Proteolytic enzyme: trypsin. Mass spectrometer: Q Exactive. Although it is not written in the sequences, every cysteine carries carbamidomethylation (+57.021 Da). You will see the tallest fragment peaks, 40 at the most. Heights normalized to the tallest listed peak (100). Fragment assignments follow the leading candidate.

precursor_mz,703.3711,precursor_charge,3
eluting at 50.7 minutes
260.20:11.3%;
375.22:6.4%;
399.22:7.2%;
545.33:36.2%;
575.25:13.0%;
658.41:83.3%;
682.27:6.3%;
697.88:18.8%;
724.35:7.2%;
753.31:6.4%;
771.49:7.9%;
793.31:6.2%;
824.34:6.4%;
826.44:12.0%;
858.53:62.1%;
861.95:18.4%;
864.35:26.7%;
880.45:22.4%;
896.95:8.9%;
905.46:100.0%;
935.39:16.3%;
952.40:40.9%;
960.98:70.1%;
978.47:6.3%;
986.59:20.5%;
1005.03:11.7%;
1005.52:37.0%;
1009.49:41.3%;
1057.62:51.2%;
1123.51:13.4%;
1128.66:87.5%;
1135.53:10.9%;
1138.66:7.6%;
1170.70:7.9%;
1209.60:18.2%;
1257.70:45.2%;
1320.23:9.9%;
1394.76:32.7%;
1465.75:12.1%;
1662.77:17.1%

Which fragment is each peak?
{"260.20": "y2 +IK", "375.22": "y3 +D", "545.33": "y5 +GL", "658.41": "y6 +L", "771.49": "y7 +I", "858.53": "y8 +S", "986.59": "y9 +Q", "1057.62": "y10 +A", "1128.66": "y11 +A", "1257.70": "y12 +E", "1394.76": "y13 +H", "697.88": "y13 2+", "826.44": "y16 2+ +DAA", "861.95": "y17 2+ +A", "905.46": "y18 2+ +S", "896.95": "y18-NH3 2+", "960.98": "y19-NH3 2+", "399.22": "LGLD internal"}

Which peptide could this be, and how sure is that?
VAQSADAAHEAAQSILGLDIK
Confidence: 99%

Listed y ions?
y2, y3, y5, y6, y7, y8, y9, y10, y11, y12, y13, y16, y17 and y18.

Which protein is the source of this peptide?
Succinate--CoA ligase [ADP-forming] subunit beta (sucC, A0AAI8ZK63), residues 61 to 81.